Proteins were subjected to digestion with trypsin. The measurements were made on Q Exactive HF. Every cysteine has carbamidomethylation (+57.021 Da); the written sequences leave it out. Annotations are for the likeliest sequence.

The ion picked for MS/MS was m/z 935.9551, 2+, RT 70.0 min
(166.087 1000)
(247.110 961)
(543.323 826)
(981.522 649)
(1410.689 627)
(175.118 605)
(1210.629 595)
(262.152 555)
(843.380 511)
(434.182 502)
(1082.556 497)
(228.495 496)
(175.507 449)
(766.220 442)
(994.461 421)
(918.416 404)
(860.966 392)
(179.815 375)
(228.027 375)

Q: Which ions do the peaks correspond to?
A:
175.118	y_1 +R
262.152	y_2 +S
543.323	y_5 +PAI
981.522	y_8 +YFQ
1082.556	y_9 +T
1210.629	y_10 +Q
1410.689	y_12 +AE
247.110	b_2 +VM[Oxidation]

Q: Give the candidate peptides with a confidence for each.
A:
  VM[Oxidation]VDAEQTYFQPAISR - secure, 99%

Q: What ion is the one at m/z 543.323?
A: The peak at m/z 543.323 comes from y_5, that is, the last 5 residues (PAISR), charge 1+.